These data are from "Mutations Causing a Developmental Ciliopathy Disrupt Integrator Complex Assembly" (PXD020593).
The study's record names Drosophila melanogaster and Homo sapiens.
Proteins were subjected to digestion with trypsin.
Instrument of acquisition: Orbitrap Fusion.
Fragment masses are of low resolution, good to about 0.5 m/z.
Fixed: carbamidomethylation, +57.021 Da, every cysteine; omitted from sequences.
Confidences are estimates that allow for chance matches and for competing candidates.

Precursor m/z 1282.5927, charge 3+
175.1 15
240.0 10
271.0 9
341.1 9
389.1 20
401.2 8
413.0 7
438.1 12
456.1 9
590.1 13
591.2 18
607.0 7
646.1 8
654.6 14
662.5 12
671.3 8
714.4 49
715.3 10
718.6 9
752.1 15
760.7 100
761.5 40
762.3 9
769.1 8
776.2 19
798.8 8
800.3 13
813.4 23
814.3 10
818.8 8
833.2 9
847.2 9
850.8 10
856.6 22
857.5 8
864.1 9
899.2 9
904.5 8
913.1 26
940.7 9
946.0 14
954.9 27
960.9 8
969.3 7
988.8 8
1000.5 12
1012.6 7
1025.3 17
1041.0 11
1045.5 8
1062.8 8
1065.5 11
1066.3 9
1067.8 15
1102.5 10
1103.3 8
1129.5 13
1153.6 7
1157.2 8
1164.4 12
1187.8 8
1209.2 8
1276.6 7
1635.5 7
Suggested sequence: IMRPTDVPDQGLLCDLLWSDPDKDTMGWGENDR
Reliability: firm
Modifications: only the fixed ones
Molecular formula: C164H253N45O56S3
Calculated mass: 3844.7495 Da
Share of listed intensity explained: 53%
Bonds covered: 18 of 32
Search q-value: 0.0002
Order taken from the database: I1-R3, P4-D6, P8-D9, G11-L12, L13-C14, P21-K23, T25-G27, G29-D32
Peak labels:
175.1 15 y1
240.0 10 ?
271.0 9 ?
341.1 9 ?
389.1 20 ?
401.2 8 b3
413.0 7 ?
438.1 12 ?
456.1 9 ?
590.1 13 y5
591.2 18 y10 2+
607.0 7 ?
646.1 8 ?
654.6 14 ?
662.5 12 b12 2+
671.3 8 ?
714.4 49 b6
715.3 10 b6 isotope
718.6 9 ?
752.1 15 ?
760.7 100 y13 2+
761.5 40 ?
762.3 9 ?
769.1 8 ?
776.2 19 y6
798.8 8 b14 2+
800.3 13 ?
813.4 23 b7
814.3 10 b7 isotope
818.8 8 y14 2+
833.2 9 ?
847.2 9 ?
850.8 10 ?
856.6 22 b15 2+
857.5 8 ?
864.1 9 ?
899.2 9 ?
904.5 8 ?
913.1 26 b16 2+
940.7 9 ?
946.0 14 y16-H2O 2+
954.9 27 y16 2+
960.9 8 ?
969.3 7 ?
988.8 8 ?
1000.5 12 ?
1012.6 7 ?
1025.3 17 b9
1041.0 11 ?
1045.5 8 ?
1062.8 8 b18 2+
1065.5 11 y9
1066.3 9 y9 isotope
1067.8 15 y18 2+
1102.5 10 ?
1103.3 8 ?
1129.5 13 ?
1153.6 7 b10
1157.2 8 ?
1164.4 12 ?
1187.8 8 ?
1209.2 8 ?
1276.6 7 precursor-H2O 3+
1635.5 7 y14